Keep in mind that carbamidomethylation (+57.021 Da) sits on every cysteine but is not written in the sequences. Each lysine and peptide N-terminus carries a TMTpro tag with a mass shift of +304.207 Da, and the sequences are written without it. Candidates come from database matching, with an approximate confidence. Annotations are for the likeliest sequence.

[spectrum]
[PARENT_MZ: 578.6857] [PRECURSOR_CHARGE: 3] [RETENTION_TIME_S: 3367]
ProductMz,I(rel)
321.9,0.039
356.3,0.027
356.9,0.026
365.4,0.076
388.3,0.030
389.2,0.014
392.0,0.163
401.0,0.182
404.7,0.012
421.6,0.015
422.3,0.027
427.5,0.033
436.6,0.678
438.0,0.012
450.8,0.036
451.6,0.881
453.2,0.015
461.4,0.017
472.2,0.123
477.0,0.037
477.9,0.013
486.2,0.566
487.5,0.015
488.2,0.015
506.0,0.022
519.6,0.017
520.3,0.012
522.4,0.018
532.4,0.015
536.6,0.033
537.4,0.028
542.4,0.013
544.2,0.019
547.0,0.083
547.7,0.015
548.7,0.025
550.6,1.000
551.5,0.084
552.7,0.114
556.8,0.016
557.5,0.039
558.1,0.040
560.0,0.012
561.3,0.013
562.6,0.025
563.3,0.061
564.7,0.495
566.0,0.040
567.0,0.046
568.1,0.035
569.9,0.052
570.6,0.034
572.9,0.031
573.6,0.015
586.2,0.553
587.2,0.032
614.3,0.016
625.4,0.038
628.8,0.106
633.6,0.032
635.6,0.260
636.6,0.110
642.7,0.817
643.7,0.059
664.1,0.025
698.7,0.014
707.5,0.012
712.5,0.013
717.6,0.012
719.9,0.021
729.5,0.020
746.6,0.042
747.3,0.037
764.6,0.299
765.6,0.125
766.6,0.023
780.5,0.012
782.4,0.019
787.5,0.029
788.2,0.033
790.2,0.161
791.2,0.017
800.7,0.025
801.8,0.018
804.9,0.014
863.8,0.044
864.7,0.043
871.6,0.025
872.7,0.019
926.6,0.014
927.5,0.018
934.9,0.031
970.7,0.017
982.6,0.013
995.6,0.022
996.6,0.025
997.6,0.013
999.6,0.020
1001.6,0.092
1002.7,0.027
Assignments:
550.6 → b8^2+
451.6 → y1
642.7 → b10^2+ or b3
436.6 → b6^2+
486.2 → b7^2+
586.2 → b9^2+
564.7 → y2
764.6 → y4
635.6 → y3
401.0 → b5^2+
392.0 → b5-H2O^2+
765.6 → y4 M+1
636.6 → y3 M+1
547.0 → y8^2+
863.8 → y5
934.9 → y6
800.7 → b5
871.6 → b6
Likeliest peptide: VTHSAAVEALK (prob. 99%)
Modifications: only the fixed ones; Theoretical neutral mass: 1733.0333 Da; Error: +1.2 ppm; Order taken from the database: V1-H3, S4-A5

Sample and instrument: The origin of the sample is Mus musculus. Recorded for this sample: material: retina; mixed conditions: nine mouse strains at 4, 12 and 18 months, both sexes, plus pooled carrier channel. The digest was prepared with trypsin. The mass spectrometer used was Orbitrap Eclipse, with CID as the fragmentation method. The fragment scans are low resolution (about ±0.5 m/z).